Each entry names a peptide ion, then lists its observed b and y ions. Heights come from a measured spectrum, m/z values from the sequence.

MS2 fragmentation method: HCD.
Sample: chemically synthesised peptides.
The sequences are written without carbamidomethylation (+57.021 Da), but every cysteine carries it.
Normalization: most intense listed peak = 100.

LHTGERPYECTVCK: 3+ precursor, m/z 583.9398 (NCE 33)
136.075 <3> = imm. Y
147.113 <18> = y1
251.150 <81> = b2
307.143 <55> = y2
352.198 <6> = b3
406.212 <4> = y3
507.260 <3> = y4
528.728 <1> = y8++
542.265 <3> = b9++
606.779 <3> = y9++
622.280 <4> = b10++
667.290 <5> = y5
671.300 <2> = y10++
672.804 <5> = b11++
699.811 <26> = y11++
722.338 <2> = b12++
750.334 <100> = y12++
796.333 <3> = y6
818.864 <6> = y13++
1056.449 <5> = y8

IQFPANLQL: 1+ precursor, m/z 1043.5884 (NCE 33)
242.150 <86> = b2
260.160 <14> = y2
373.245 <4> = y3
389.218 <29> = b3
486.271 <4> = b4
487.287 <6> = y4
557.308 <9> = b5
655.377 <100> = y6
671.351 <35> = b6
784.435 <26> = b7
802.446 <47> = y7
912.494 <5> = b8
930.504 <1> = y8

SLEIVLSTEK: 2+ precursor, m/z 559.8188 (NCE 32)
147.113 <5> = y1
201.123 <75> = b2
276.155 <6> = y2
330.166 <45> = b3
338.697 <2> = y6++
377.203 <14> = y3
443.250 <10> = b4
464.235 <45> = y4
542.318 <4> = b5
577.319 <53> = y5
676.388 <75> = y6
789.472 <64> = y7
918.514 <100> = y8
1031.598 <1> = y9

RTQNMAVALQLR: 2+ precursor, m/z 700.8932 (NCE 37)
175.119 <100> = y1
258.156 <3> = b2
288.203 <11> = y2
351.671 <17> = b6++
386.215 <6> = b3
401.205 <18> = b7++
416.262 <7> = y3
436.724 <16> = b8++
493.266 <3> = b9++
500.258 <8> = b4
529.346 <8> = y4
600.383 <17> = y5
631.298 <9> = b5
699.451 <16> = y6
702.335 <34> = b6
770.488 <27> = y7
801.404 <43> = b7
872.441 <69> = b8
901.529 <21> = y8
985.525 <46> = b9
1015.572 <19> = y9
1113.583 <30> = b10
1143.630 <24> = y10
1226.667 <17> = b11
1244.678 <32> = y11

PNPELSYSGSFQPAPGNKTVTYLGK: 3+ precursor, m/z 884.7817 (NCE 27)
147.113 <5> = y1
204.134 <12> = y2
212.103 <100> = b2
317.218 <11> = y3
438.198 <17> = b4
480.282 <7> = y4
551.282 <16> = b5
581.329 <11> = y5
589.332 <33> = y11++
638.314 <9> = b6
673.377 <23> = y13++
801.378 <7> = b7
882.968 <8> = y17++
926.484 <22> = y18++
1008.015 <11> = y19++
1032.463 <8> = b10
1051.531 <27> = y20++
1108.073 <13> = y21++
1177.658 <36> = y11
1221.121 <32> = y23++
1345.747 <37> = y13

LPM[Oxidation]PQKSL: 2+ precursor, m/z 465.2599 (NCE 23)
132.102 <4> = y1
211.144 <7> = b2
219.134 <14> = y2
347.229 <4> = y3
356.197 <1> = b6++
358.180 <3> = b3
360.191 <14> = y6++
399.713 <14> = b7++
408.718 <100> = y7++
455.232 <1> = b4
475.287 <1> = y4
572.340 <29> = y5
583.291 <4> = b5
711.386 <10> = b6
719.376 <13> = y6
798.418 <2> = b7
816.428 <9> = y7

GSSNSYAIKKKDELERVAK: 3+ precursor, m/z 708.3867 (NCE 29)
145.061 <28> = b2
147.113 <18> = y1
218.150 <7> = y2
346.136 <6> = b4
422.748 <10> = y7++
433.168 <9> = b5
473.319 <6> = y4
480.261 <6> = y8++
544.309 <28> = y9++
582.822 <21> = b11++
602.362 <13> = y5
608.356 <26> = y10++
640.336 <10> = b12++
672.404 <44> = y11++
704.857 <6> = b13++
715.446 <19> = y6
728.946 <38> = y12++
761.399 <8> = b14++
764.464 <81> = y13++
844.489 <27> = y7
845.996 <97> = y14++
889.512 <100> = y15++
946.534 <72> = y16++
959.516 <41> = y8
989.024 <15> = b18++
990.050 <73> = y17++
1036.542 <7> = b10
1087.611 <20> = y9
1215.706 <9> = y10
1343.801 <5> = y11

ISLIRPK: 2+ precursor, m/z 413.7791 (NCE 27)
147.113 <44> = y1
201.123 <64> = b2
244.166 <16> = y2
313.721 <17> = y5++
357.237 <16> = y6++
513.351 <26> = y4
626.435 <68> = y5
713.467 <100> = y6

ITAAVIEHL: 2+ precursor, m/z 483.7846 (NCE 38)
132.102 <15> = y1
215.139 <22> = b2
269.161 <100> = y2
286.176 <3> = b3
357.213 <3> = b4
398.203 <33> = y3
456.282 <5> = b5
511.287 <24> = y4
610.356 <13> = y5
681.393 <12> = y6
752.430 <12> = y7
835.467 <1> = b8
853.478 <8> = y8

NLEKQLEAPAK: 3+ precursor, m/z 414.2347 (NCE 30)
147.113 <31> = y1
158.105 <10> = y3++
193.624 <5> = y4++
218.150 <21> = y2
228.134 <11> = b2
243.140 <2> = b4++
258.145 <7> = y5++
314.687 <11> = y6++
315.203 <100> = y3
357.177 <5> = b3
386.240 <65> = y4
442.764 <17> = y8++
485.272 <2> = b4
507.285 <8> = y9++
512.277 <3> = b9++
515.282 <35> = y5
563.827 <6> = y10++
613.330 <8> = b5
628.366 <29> = y6
756.425 <20> = y7
884.520 <2> = y8